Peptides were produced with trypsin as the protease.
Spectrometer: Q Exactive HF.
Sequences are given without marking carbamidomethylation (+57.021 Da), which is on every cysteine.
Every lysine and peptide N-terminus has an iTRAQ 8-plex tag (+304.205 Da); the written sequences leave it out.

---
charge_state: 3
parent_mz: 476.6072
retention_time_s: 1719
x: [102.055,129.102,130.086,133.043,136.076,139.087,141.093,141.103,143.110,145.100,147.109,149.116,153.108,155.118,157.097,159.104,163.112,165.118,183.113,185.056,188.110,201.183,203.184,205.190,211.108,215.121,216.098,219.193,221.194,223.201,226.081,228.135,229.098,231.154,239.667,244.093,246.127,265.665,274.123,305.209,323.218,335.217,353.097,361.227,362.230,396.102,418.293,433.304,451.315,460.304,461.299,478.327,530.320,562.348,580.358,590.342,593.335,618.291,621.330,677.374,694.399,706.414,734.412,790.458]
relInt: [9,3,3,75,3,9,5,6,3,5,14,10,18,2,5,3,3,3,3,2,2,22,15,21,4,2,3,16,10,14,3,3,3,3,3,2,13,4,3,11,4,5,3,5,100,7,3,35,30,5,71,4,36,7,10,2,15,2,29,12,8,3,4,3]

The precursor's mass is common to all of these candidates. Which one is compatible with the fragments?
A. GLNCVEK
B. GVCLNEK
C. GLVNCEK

Candidate B, GVCLNEK.

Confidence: near certain, 99%
Marked peaks:
| m/z | ion |
|---|---|
| 451.315 | y1 |
| 580.358 | y2 |
| 694.399 | y3 |
| 362.230 | b1 |
| 461.299 | b2 |
| 621.330 | b3 |
| 734.412 | b4 |
| 562.348 | y2-H2O |
| 677.374 | y3-NH3 |
| 790.458 | y4-NH3 |
| 433.304 | a2 |
| 593.335 | a3 |
| 706.414 | a4 |
| 216.098 | int. NE-CO |
| 226.081 | int. NE-H2O |
| 228.135 | int. LN |
| 244.093 | int. NE |
| 246.127 | int. CL-CO |
| 274.123 | int. CL |
| 102.055 | imm. E |
| 133.043 | imm. C(cam) |
| 305.209 | whole tag |